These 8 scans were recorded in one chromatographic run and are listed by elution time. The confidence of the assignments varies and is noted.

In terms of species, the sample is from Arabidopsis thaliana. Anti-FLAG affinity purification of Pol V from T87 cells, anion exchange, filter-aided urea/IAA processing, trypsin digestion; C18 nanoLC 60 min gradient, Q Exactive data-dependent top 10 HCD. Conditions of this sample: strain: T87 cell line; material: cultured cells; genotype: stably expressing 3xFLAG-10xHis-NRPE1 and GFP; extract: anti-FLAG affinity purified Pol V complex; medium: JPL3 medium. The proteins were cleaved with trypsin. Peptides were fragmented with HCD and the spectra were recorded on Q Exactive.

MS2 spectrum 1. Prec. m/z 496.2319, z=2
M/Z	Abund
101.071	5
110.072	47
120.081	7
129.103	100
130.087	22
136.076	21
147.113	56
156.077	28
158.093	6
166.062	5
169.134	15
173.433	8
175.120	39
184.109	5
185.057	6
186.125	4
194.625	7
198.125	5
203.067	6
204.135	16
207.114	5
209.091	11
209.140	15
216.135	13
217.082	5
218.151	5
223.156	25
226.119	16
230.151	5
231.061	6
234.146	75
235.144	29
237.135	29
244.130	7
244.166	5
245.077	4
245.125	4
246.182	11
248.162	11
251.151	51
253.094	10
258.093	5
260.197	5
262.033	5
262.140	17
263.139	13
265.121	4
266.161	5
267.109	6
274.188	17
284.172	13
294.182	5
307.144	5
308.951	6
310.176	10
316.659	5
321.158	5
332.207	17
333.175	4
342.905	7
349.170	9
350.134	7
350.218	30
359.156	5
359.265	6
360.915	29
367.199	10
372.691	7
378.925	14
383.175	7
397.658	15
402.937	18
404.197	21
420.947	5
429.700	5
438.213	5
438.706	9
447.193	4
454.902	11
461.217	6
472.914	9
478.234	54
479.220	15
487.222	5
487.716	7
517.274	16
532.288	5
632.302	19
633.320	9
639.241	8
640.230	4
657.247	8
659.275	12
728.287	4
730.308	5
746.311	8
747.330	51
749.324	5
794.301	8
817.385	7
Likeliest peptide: DKDDNEVR with an M+1 precursor
Reliability: 0.99
Other contenders: -
Mods: none | Theoretical neutral mass: 989.4414 Da | Residues the ladder does not order: N5-E6
Ions assigned: [(158.093, "y1-NH3"), (175.120, "y1"), (216.135, "a2"), (226.119, "b2-H2O"), (244.130, "b2"), (274.188, "y2"), (350.134, "b6-H2O^2"), (359.156, "b3"), (429.700, "y7-NH3^2"), (438.213, "y7^2"), (517.274, "y4"), (632.302, "y5"), (730.308, "y6-NH3"), (747.330, "y6")]

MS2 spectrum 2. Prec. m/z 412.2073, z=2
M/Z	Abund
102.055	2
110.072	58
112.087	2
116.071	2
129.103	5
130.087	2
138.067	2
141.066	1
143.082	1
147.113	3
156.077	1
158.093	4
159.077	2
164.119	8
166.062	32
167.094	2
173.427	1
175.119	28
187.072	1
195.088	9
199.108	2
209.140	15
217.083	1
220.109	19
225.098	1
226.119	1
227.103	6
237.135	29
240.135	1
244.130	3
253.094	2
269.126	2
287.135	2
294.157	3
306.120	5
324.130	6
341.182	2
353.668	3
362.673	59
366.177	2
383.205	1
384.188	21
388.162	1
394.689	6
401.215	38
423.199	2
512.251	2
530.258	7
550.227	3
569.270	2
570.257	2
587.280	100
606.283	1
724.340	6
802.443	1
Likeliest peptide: VHGEPER
Reliability: 0.99
Other contenders: -
Mods: none | Theoretical neutral mass: 822.3984 Da | Residues the ladder does not order: P5-E6
Ions assigned: [(102.055, "Imm-E"), (110.072, "Imm-H"), (112.087, "Imm-R-NH3"), (158.093, "y1-NH3"), (159.077, "internal GE-CO"), (167.094, "internal HG-CO"), (175.119, "y1"), (187.072, "internal GE"), (195.088, "internal HG"), (199.108, "internal EP-CO"), (209.140, "a2"), (227.103, "internal EP"), (237.135, "b2"), (287.135, "y2-NH3"), (294.157, "b3"), (306.120, "internal HGE-H2O"), (324.130, "internal HGE"), (353.668, "y6-H2O^2"), (362.673, "y6^2"), (383.205, "y3-H2O"), (384.188, "y3-NH3"), (401.215, "y3"), (423.199, "b4"), (512.251, "y4-H2O"), (530.258, "y4"), (569.270, "y5-H2O"), (570.257, "y5-NH3"), (587.280, "y5"), (724.340, "y6")]

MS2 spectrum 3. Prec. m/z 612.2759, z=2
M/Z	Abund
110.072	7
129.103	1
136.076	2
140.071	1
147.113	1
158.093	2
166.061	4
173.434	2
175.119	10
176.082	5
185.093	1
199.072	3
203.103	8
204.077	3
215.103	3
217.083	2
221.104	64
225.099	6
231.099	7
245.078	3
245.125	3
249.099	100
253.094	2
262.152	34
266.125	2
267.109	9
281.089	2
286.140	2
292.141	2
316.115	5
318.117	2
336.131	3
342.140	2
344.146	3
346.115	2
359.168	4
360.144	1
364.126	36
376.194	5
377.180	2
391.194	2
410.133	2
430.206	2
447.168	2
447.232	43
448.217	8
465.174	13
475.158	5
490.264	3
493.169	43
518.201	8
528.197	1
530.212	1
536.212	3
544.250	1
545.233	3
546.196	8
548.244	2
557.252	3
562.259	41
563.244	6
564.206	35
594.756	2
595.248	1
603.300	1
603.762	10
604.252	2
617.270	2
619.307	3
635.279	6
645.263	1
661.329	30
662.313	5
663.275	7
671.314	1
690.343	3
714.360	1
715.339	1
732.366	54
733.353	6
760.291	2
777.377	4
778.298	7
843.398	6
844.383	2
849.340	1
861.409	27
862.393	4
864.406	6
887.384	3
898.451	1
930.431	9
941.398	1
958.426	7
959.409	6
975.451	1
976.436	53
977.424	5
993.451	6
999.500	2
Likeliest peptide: TEESSAEVTDR
Reliability: 0.85
Other contenders: another sequence or form (confidence 0.15)
Mods: none | Theoretical neutral mass: 1222.5313 Da | From protein: Dehydrin ERD14 (ERD14, P42763) | Organism: Arabidopsis thaliana | Residues the ladder does not order: T1-E2, T9-D10
Ions assigned: [(158.093, "y1-NH3"), (175.119, "y1"), (203.103, "a2"), (231.099, "b2"), (360.144, "b3"), (391.194, "y3"), (490.264, "y4"), (603.762, "parent-NH3^2"), (619.307, "y5"), (690.343, "y6"), (777.377, "y7"), (864.406, "y8"), (993.451, "y9")]

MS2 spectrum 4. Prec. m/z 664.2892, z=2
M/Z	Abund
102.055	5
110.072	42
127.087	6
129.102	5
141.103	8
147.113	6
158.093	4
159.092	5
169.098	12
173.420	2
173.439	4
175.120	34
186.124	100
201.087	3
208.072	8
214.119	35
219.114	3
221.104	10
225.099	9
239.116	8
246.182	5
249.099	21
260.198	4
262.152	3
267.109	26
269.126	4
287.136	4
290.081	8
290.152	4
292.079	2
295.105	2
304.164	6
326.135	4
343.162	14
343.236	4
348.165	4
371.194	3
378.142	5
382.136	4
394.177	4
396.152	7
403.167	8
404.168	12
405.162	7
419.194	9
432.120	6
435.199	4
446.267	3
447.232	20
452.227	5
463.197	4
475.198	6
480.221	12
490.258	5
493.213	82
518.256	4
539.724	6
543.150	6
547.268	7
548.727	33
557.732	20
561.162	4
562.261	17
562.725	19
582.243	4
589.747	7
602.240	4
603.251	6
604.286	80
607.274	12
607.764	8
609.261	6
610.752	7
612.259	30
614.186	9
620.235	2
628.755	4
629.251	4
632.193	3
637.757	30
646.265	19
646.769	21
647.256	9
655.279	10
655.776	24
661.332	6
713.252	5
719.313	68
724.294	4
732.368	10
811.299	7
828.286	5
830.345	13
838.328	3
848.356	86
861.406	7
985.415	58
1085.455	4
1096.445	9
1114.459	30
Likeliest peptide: NVEHEDGGWER
Reliability: 0.99
Other contenders: -
Mods: none | Theoretical neutral mass: 1326.5589 Da | Residues the ladder does not order: none
Ions assigned: [(102.055, "Imm-E"), (110.072, "Imm-H"), (158.093, "y1-NH3"), (159.092, "Imm-W"), (175.120, "y1"), (186.124, "a2"), (214.119, "b2"), (239.116, "internal EH-CO"), (249.099, "internal EH-H2O"), (267.109, "internal EH"), (287.136, "y2-NH3"), (304.164, "y2"), (326.135, "b3-NH3"), (343.162, "b3"), (378.142, "internal EHE-H2O"), (382.136, "internal HED"), (396.152, "internal EHE"), (452.227, "a4"), (463.197, "b4-NH3"), (480.221, "b4"), (493.213, "y8^2"), (547.268, "y4"), (548.727, "y9-H2O^2"), (557.732, "y9^2"), (604.286, "y5"), (607.274, "y10^2"), (609.261, "b5"), (655.279, "parent-H2O^2"), (655.776, "parent-NH3^2"), (719.313, "y6"), (724.294, "b6"), (830.345, "y7-H2O"), (838.328, "b8"), (848.356, "y7"), (985.415, "y8"), (1096.445, "y9-H2O"), (1114.459, "y9")]

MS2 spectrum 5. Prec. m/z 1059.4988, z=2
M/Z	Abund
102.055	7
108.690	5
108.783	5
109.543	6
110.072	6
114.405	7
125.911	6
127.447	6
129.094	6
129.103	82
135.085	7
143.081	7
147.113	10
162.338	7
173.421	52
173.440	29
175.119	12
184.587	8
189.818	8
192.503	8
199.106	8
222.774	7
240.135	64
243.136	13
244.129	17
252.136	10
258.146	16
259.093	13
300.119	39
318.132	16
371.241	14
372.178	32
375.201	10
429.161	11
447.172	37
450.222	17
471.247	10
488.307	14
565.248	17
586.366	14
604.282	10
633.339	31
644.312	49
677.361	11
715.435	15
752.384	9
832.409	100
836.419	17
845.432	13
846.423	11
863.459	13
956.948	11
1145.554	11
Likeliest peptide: TSEEKPTAEANQPGLDSESK
Reliability: 0.90
Other contenders: -
Mods: none | Theoretical neutral mass: 2116.9760 Da | Residues the ladder does not order: T1-E3, K5-E9, A10-Q12, P13-L15, S17-S19
Ions assigned: [(102.055, "Imm-E"), (129.103, "y1-H2O"), (147.113, "y1"), (300.119, "b3-H2O"), (318.132, "b3"), (429.161, "b4-H2O"), (447.172, "b4"), (450.222, "y4"), (565.248, "y5"), (832.409, "y8"), (836.419, "y16^2"), (956.948, "y18-NH3^2"), (1145.554, "y11")]

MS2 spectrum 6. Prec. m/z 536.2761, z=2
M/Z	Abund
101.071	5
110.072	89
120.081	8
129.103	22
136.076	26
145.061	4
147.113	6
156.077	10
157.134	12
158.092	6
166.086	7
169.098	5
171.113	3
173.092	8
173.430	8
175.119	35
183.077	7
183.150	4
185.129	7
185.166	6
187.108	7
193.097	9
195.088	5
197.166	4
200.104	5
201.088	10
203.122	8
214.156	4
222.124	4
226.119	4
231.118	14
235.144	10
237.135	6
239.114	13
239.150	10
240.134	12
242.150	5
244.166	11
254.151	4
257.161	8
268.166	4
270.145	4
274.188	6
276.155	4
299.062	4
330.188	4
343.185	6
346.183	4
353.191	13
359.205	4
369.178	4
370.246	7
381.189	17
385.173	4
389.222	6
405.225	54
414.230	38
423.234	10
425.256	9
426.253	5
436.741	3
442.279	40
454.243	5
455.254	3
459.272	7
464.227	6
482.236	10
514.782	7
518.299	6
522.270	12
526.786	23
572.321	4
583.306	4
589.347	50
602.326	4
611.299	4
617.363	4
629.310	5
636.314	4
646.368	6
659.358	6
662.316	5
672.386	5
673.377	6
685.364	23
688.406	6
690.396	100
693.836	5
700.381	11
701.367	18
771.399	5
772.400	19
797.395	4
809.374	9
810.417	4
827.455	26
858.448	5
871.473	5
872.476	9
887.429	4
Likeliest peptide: EAVSPELGNR
Reliability: 0.80
Other contenders: another sequence or form (confidence 0.20)
Ions assigned: [(158.092, "y1-NH3"), (173.092, "a2"), (175.119, "y1"), (183.077, "b2-H2O"), (201.088, "b2"), (343.185, "y6^2"), (346.183, "y3"), (369.178, "b4-H2O"), (459.272, "y4"), (685.364, "y6"), (772.400, "y7"), (871.473, "y8")]

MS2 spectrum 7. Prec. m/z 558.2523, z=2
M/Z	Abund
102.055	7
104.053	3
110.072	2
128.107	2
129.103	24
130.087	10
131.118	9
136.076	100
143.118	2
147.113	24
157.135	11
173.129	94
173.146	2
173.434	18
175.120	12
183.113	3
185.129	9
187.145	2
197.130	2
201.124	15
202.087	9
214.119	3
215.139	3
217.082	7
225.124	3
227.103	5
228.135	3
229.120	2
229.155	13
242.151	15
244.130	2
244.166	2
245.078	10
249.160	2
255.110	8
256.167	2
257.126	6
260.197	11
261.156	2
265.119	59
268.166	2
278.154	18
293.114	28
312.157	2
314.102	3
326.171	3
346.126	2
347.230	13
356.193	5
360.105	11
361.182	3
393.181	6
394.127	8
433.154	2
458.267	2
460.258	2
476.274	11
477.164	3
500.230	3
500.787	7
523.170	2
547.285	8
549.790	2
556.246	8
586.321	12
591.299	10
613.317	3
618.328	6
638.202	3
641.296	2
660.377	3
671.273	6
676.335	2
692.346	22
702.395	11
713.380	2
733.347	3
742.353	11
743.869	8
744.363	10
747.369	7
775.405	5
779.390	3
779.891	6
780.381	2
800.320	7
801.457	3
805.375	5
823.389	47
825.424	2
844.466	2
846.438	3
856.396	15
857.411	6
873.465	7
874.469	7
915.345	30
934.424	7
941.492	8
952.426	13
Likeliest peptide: YEMTDESLK
Reliability: 0.99
Other contenders: -
Mods: none | Theoretical neutral mass: 1114.4852 Da | From protein: Elongation factor 2 (LOS1, Q9ASR1) | Organism: Arabidopsis thaliana | Residues the ladder does not order: none
Ions assigned: [(102.055, "Imm-E"), (104.053, "Imm-M"), (129.103, "y1-H2O"), (130.087, "y1-NH3"), (136.076, "Imm-Y"), (147.113, "y1"), (260.197, "y2"), (265.119, "a2"), (293.114, "b2"), (346.126, "internal TDE"), (347.230, "y3"), (433.154, "internal TDES"), (476.274, "y4"), (477.164, "internal EMTD"), (591.299, "y5"), (692.346, "y6"), (805.375, "y7-H2O"), (823.389, "y7"), (934.424, "y8-H2O"), (952.426, "y8")]

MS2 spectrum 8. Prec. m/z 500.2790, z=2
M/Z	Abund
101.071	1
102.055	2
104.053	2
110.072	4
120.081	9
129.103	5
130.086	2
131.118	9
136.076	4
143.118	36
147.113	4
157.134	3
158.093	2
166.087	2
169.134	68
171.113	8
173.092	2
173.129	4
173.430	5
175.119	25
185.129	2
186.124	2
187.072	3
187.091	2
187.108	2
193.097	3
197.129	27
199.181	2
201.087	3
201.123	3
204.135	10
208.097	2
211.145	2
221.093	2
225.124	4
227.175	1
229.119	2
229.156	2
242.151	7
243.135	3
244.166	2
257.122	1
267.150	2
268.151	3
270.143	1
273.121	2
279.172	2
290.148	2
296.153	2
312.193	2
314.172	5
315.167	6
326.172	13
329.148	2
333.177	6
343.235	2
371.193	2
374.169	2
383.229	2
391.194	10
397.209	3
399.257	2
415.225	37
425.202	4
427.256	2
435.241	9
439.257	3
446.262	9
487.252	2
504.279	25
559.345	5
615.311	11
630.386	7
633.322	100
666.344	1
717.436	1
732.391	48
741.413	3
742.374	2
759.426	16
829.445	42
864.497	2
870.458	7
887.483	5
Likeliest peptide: AVPVELTDR
Reliability: 0.99
Other contenders: -
Mods: none | Theoretical neutral mass: 998.5397 Da | Residues the ladder does not order: A1-V2
Ions assigned: [(102.055, "Imm-E"), (143.118, "a2"), (158.093, "y1-NH3"), (169.134, "internal VP-CO"), (171.113, "b2"), (175.119, "y1"), (197.129, "internal VP"), (201.123, "internal VE-CO"), (225.124, "internal EL-H2O"), (229.119, "internal VE"), (243.135, "internal EL"), (273.121, "y2-NH3"), (290.148, "y2"), (326.172, "internal PVE"), (374.169, "y3-NH3"), (391.194, "y3"), (415.225, "y7^2"), (439.257, "internal PVEL"), (487.252, "y4-NH3"), (504.279, "y4"), (615.311, "y5-H2O"), (633.322, "y5"), (732.391, "y6"), (829.445, "y7")]